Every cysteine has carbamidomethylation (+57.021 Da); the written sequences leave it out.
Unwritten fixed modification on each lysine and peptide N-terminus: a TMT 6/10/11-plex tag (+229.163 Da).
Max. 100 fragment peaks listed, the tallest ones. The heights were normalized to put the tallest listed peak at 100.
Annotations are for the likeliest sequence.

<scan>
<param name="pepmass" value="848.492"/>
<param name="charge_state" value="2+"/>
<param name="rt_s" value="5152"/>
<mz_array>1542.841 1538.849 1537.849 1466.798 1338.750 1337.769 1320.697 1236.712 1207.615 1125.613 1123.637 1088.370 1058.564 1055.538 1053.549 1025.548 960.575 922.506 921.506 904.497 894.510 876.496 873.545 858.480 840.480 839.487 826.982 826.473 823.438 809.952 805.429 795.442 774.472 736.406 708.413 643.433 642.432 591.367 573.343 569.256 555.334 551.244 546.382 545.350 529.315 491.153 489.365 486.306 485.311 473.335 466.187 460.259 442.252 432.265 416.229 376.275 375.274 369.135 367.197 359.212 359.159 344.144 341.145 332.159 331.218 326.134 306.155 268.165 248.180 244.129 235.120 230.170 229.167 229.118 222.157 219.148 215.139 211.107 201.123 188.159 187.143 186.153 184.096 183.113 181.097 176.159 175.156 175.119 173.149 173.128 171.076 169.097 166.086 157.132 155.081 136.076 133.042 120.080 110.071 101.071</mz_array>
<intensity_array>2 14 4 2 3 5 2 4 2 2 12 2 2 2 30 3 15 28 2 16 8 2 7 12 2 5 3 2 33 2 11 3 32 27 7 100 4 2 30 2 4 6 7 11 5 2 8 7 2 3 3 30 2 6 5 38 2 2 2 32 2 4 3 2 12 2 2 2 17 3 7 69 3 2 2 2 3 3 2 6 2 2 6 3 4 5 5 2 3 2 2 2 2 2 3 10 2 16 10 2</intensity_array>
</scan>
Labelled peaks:
mz,ion
376.28,y1 +K
546.38,y3 +GL
643.43,y4 +P
774.47,y5 +M
873.55,y6 +V
960.58,y7 +S
1123.64,y8 +Y
1236.71,y9 +L
1337.77,y10 +T
359.21,b1 +E
460.26,b2 +T
573.34,b3 +L
736.41,b4 +Y
823.44,b5 +S
922.51,b6 +V
1053.55,b7 +M
1207.62,b9 +PG
1320.70,b10 +L
442.25,b2-H2O
555.33,b3-H2O
805.43,b5-H2O
904.50,b6-H2O
331.22,a1
432.27,a2
545.35,a3
708.41,a4
795.44,a5
894.51,a6
1025.55,a7
839.49,precursor-H2O++
155.08,int(PG)
187.14,int(TL-CO)
215.14,int(TL)
268.17,int(PGL)
136.08,Y immonium
230.17,whole tag
Rank 1: ETLYSVMPGLK
Confidence in the match: 99%
Also possible: none
Mods: only the fixed ones; Formula: C72[13C]8H132N14[15N]2O21S; Calculated mass: 1694.9683 Da; Bond coverage: 10 of 10; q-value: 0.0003; Protein match: Inter-alpha-trypsin inhibitor heavy chain H4 (ITIH4, Q3T052); Position in protein: 802-812; Species: Bos taurus

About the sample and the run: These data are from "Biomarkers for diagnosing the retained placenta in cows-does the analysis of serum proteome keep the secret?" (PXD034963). The material is from Bos taurus. Sample details: material: serum; time: 12-24 h after calving; mixed groups: retained placenta and physiologic puerperium samples plus pooled internal standard. The proteins were cleaved with trypsin. Source instrument: Q Exactive.